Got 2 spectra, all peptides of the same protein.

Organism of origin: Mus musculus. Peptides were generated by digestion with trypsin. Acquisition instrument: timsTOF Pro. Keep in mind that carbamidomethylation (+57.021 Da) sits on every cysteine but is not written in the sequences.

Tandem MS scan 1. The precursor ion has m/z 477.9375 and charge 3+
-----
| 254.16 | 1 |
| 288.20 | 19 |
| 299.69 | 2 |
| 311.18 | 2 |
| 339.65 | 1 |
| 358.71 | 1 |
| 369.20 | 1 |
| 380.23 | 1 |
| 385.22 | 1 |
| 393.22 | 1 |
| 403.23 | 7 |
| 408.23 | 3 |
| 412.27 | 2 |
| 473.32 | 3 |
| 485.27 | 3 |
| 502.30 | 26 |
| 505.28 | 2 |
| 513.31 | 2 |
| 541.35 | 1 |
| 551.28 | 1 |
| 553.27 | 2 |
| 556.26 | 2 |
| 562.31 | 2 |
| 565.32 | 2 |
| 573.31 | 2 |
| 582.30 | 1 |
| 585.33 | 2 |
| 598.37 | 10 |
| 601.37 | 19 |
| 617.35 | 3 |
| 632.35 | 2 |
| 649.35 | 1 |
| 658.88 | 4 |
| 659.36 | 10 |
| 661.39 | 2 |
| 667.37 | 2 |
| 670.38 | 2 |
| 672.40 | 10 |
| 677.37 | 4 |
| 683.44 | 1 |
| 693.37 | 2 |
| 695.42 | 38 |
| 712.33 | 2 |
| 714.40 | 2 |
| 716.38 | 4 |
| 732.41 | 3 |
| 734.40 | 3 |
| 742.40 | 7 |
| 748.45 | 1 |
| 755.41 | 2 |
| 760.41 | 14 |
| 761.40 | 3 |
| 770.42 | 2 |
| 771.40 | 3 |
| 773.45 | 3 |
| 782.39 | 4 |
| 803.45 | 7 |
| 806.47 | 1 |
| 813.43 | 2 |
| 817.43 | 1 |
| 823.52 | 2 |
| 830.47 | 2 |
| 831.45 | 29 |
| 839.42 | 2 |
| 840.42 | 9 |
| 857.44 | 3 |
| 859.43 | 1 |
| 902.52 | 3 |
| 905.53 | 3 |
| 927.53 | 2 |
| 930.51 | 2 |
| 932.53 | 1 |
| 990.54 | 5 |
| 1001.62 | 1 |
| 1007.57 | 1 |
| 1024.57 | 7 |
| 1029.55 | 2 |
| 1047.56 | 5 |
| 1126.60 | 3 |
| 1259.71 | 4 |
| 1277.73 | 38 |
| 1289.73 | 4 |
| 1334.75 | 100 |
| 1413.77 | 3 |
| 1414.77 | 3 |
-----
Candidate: PGPRPPGTAVVDLR
P(correct): 99%
Peak labels:
* 1334.75 = y13
* 1277.73 = y12
* 831.45 = b9
* 502.30 = y4
* 288.20 = y2
* 601.37 = y5
* 760.41 = b8
* 672.40 = y6
* 659.36 = b7
* 803.45 = a9
* 742.40 = b8-H2O
* 403.23 = y3
* 1024.57 = y10
* 1259.71 = y12-H2O
* 658.88 = y13-H2O++
* 732.41 = a8
* 408.23 = b4
* 773.45 = y7
* 485.27 = y4-NH3
* 1126.60 = b12-H2O
* 813.43 = b9-H2O
* 830.47 = y8
* 927.53 = y9
* 385.22 = y3-H2O
* 254.16 = internal PR

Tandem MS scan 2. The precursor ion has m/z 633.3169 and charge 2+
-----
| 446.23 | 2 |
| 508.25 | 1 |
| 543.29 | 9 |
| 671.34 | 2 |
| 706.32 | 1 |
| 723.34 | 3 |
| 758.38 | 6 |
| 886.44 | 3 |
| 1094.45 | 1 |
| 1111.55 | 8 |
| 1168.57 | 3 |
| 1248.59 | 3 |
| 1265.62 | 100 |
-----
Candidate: PGPQQSQPPSSR
P(correct): 99%
Peak labels:
* 1265.62 = precursor
* 543.29 = y5
* 1111.55 = y10
* 758.38 = y7
* 886.44 = y8
* 1168.57 = y11
* 723.34 = b7
* 671.34 = y6
* 446.23 = y4
* 706.32 = b7-NH3
* 508.25 = b5

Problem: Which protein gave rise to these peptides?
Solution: Protein bassoon (Bsn, O88737).